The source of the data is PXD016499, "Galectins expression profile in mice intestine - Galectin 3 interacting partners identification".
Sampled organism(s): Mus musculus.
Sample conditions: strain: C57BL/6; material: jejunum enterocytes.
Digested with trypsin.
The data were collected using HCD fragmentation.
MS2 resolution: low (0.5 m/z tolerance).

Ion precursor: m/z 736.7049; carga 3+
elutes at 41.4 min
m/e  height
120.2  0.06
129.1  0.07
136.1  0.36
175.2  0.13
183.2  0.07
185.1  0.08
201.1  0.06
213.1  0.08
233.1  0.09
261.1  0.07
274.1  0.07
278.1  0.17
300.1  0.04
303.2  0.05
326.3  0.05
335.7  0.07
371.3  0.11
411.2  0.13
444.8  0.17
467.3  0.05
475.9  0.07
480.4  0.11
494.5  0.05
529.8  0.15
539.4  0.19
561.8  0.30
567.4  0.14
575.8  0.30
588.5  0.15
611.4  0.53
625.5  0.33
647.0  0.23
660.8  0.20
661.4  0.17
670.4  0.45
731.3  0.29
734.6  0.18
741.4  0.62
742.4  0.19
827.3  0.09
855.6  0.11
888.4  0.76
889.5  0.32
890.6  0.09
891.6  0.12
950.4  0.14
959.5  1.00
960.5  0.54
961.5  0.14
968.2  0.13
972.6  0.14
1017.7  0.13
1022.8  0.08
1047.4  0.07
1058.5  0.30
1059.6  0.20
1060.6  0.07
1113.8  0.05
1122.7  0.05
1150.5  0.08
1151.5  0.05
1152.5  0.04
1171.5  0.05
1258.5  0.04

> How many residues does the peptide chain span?
Length: 19 residues.

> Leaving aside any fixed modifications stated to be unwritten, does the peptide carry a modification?
Modifications to report: none.

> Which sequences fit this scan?
#1 YNGDRSKESLVAFAMQHVR	confident, 99%

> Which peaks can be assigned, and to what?
120.2 -> Imm-F, 136.1 -> Imm-Y, 175.2 -> y1, 261.1 -> b2-NH3, 274.1 -> y2, 278.1 -> b2, 335.7 -> y5++, 371.3 -> y6++, 411.2 -> y3, 444.8 -> y7++, 475.9 -> b8++, 480.4 -> y8++, 529.8 -> y9++, 539.4 -> y4, 575.8 -> b10++, 625.5 -> b11++, 660.8 -> b12++, 670.4 -> y5, 734.6 -> b13++, 741.4 -> y6, 742.4 -> y6 iso1, 888.4 -> y7, 889.5 -> y7 iso1, 950.4 -> b8, 959.5 -> y8, 960.5 -> y8 iso1, 968.2 -> b17++, 1017.7 -> b18++, 1058.5 -> y9, 1059.6 -> y9 iso1, 1150.5 -> b10, 1151.5 -> b10 iso1, 1171.5 -> y10, 1258.5 -> y11

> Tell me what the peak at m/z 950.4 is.
m/z: 950.4 | Ion: b8 | Description: the first 8 residues (YNGDRSKE), charge 1+

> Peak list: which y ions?
y1, y2, y3, y4, y5, y6, y7, y8, y9, y10 and y11.

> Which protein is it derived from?
DnaJ homolog subfamily C member 10 (Dnajc10, Q9DC23), residues 216 to 234.